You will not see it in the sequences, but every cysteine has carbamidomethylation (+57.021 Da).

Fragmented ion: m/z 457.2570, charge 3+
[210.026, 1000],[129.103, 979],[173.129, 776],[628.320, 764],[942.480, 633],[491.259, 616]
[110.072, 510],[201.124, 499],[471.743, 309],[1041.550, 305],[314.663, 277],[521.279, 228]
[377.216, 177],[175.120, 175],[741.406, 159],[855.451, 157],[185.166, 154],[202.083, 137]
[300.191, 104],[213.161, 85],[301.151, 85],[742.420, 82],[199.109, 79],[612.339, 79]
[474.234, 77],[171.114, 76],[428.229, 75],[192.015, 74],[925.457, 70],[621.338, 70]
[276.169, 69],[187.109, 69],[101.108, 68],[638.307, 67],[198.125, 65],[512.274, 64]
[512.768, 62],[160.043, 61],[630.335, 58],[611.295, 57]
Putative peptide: KSIVSNIHNTTR [very strong, 99%]
Chemical formula: C57H100N20O19; Precursor mass error: +1.3 ppm; Explained intensity: 75%; Precursor neutral mass: 1368.749 Da
Ion assignments:
- 101.108: a1
- 110.072: imm. H
- 173.129: SI-CO internal
- 175.120: y1
- 185.166: IV-CO internal
- 187.109: VS internal
- 198.125: b2-H2O
- 199.109: b2-NH3
- 201.124: SI internal
- 202.083: SN internal
- 213.161: IV internal
- 276.169: y2
- 300.191: SIV internal
- 301.151: VSN internal
- 314.663: y5 2+
- 377.216: y3
- 428.229: y7 2+
- 471.743: y8 2+
- 474.234: y4-NH3
- 491.259: y4
- 512.274: y9-H2O 2+
- 512.768: y9-NH3 2+
- 521.279: y9 2+
- 611.295: y5-NH3
- 612.339: b6-NH3
- 621.338: y11 2+
- 628.320: y5
- 741.406: y6
- 855.451: y7
- 925.457: y8-NH3
- 942.480: y8
- 1041.550: y9

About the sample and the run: Protease: trypsin. MS instrument: Q Exactive HF | fragmentation: HCD.